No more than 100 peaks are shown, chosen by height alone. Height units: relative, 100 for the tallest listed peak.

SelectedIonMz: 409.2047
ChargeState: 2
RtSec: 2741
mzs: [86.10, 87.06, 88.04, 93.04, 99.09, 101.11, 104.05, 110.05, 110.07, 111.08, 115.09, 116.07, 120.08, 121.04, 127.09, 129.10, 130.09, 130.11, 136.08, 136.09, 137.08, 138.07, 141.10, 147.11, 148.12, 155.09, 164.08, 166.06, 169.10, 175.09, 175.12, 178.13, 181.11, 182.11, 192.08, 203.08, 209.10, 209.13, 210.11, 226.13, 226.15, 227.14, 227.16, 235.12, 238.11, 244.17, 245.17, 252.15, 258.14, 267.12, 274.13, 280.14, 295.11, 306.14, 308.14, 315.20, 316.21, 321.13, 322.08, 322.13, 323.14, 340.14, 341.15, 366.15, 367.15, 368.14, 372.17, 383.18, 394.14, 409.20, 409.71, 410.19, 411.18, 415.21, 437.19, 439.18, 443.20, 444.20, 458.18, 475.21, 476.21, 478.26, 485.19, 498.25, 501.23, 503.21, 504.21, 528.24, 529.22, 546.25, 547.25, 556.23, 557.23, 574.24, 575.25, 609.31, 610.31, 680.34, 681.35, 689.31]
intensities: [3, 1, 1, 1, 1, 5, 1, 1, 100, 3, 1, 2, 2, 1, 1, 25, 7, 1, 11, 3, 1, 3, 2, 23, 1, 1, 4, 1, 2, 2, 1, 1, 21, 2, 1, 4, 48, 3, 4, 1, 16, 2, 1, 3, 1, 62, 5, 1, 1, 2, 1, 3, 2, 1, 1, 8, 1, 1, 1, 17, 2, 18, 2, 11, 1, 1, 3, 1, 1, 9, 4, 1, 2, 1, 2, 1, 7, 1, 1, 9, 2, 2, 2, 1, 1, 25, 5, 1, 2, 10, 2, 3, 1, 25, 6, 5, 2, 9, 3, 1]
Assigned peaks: {"147.11": "y(1)+", "244.17": "y(2)+", "315.20": "y(3)+", "478.26": "y(4)+", "609.31": "y(5)+", "680.34": "y(6)+", "209.10": "b(2)+", "340.14": "b(3)+", "503.21": "b(4)+", "574.24": "b(5)+", "129.10": "y(1)-H2O+", "130.09": "y(1)-NH3+", "226.15": "y(2)-H2O+", "227.14": "y(2)-NH3+", "322.13": "b(3)-H2O+", "485.19": "b(4)-H2O+", "556.23": "b(5)-H2O+", "181.11": "a(2)+", "475.21": "a(4)+", "546.25": "a(5)+", "409.20": "p++", "141.10": "internal AP-CO", "169.10": "internal AP", "175.09": "internal AM-CO", "203.08": "internal AM", "267.12": "internal MY-CO", "295.11": "internal MY", "366.15": "internal AMY", "437.19": "internal AMYA", "101.11": "immonium K", "104.05": "immonium M", "110.07": "immonium H", "136.08": "immonium Y", "111.08": "immonium H M+1", "130.11": "y(1)-H2O+ M+1", "137.08": "immonium Y M+1", "148.12": "y(1)+ M+1", "182.11": "a(2)+ M+1", "210.11": "b(2)+ M+1", "227.16": "y(2)-H2O+ M+1", "245.17": "y(2)+ M+1", "316.21": "y(3)+ M+1", "323.14": "b(3)-H2O+ M+1", "341.15": "b(3)+ M+1", "367.15": "internal AMY M+1", "409.71": "p++ M+1", "476.21": "a(4)+ M+1", "504.21": "b(4)+ M+1", "547.25": "a(5)+ M+1", "557.23": "b(5)-H2O+ M+1", "575.25": "b(5)+ M+1", "610.31": "y(5)+ M+1", "681.35": "y(6)+ M+1"}
Rank 1: HAMYAPK - almost certain, 99%
Modifications: none
Matched intensity: 89%
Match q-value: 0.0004
From protein: Extra-cytoplasmic Solute Receptor (bug, Q1LS60)
Species: Cupriavidus metallidurans
Observed mass: 816.395 Da
Residues the ladder does not order: none

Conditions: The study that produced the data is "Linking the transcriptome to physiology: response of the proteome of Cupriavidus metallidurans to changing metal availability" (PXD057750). The sample derives from Cupriavidus metallidurans CH34. Conditions of this sample: medium: Tris-buffered mineral salt medium with sodium gluconate. Proteolytic enzyme: trypsin. MS2 spectra: HCD, acquired on Orbitrap Exploris 480.